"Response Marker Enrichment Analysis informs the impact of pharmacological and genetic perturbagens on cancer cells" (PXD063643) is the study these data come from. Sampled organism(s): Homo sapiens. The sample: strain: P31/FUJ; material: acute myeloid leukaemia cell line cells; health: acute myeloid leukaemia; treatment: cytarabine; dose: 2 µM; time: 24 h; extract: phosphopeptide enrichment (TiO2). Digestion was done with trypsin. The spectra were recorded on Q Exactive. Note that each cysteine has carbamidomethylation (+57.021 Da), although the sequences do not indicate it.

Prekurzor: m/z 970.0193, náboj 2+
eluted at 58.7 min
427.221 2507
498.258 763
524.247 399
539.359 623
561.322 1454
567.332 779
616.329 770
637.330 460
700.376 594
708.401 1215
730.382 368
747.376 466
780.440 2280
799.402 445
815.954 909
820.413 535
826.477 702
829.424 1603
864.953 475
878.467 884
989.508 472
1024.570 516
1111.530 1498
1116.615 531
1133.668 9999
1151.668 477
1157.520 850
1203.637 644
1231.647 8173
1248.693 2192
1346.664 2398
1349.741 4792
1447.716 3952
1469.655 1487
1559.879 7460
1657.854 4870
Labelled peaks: 524.247 is y4; 637.330 is y5 +L; 878.467 is y7 +LQ; 1231.647 is y10 +PQQ; 616.329 is y10²⁺; 1346.664 is y11 +D; 1447.716 is y12 +T; 1657.854 is y14 +PI; 829.424 is y14²⁺; 864.953 is y15²⁺ +A; 708.401 is b7; 539.359 is y5-H3PO4; 747.376 is y6-H2O; 989.508 is y8-NH3; 1133.668 is y10-H3PO4; 567.332 is y10-H3PO4²⁺; 1248.693 is y11-H3PO4; 1349.741 is y12-H3PO4; 1559.879 is y14-H3PO4; 780.440 is y14-H3PO4²⁺; 820.413 is y14-H2O²⁺; 815.954 is y15-H3PO4²⁺; 427.221 is internal-PITD
Likeliest peptide: PLAPITDPQQLQLS[Phospho]PLK - 98%
Modified residues: phosphorylation on S14
Theoretical neutral mass: 1938.0227 Da
Precursor error: +0.7 ppm
Explained intensity: 85%
Protein match: Ribonucleoside-diphosphate reductase subunit M2 (RRM2, P31350)
Protein positions: 7-23
Organism: Homo sapiens
Stretches of unproven order: P1-L2, P4-I5, P8-Q10, L11-Q12, S14-K17